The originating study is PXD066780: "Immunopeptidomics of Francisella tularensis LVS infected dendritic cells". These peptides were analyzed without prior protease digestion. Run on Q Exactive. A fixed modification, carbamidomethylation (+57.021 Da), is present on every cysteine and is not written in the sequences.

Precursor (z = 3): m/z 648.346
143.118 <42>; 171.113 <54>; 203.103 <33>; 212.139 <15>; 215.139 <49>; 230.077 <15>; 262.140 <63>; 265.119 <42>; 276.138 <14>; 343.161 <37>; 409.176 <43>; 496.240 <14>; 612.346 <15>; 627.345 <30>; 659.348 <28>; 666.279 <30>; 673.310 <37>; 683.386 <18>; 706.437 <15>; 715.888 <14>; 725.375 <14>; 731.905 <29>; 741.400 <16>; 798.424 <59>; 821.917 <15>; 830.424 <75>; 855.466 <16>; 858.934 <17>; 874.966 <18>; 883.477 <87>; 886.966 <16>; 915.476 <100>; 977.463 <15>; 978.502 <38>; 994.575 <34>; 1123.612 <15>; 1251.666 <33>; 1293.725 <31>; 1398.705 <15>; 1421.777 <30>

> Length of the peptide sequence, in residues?
Peptide length = 17 residues.

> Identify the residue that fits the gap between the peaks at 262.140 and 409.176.
The observed gap, 147.036, agrees with the residue mass of methionine (M) with oxidation, 147.035.

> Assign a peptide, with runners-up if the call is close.
IGINDIIRAPTIEQM[Oxidation]KD
Probability: 0.99
Other possibilities: none close

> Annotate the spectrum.
a2 = 143.118, b2 = 171.113, y2 = 262.140, internal IND = 343.161, y3 = 409.176, b5-NH3 = 496.240, y11-CH4SO^2 = 627.345, y11^2 = 659.348, y5 = 666.279, y12^2 = 715.888, y14-CH4SO^2 = 798.424, y14-NH3^2 = 821.917, y14^2 = 830.424, y16-CH4SO^2 = 883.477, y15^2 = 886.966, y16^2 = 915.476, y8 = 977.463

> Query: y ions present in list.
y2, y3, y5, y8, y11, y12, y14, y15 and y16.

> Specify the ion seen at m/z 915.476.
At m/z 915.476: y16^2, corresponding to the last 16 residues (GINDIIRAPTIEQMKD), charge 2+.

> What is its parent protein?
Mitogen-activated protein kinase 1 (Mapk1, P63085, Mus musculus), residues 82 to 98; the same sequence is also encoded elsewhere (other genes: 1).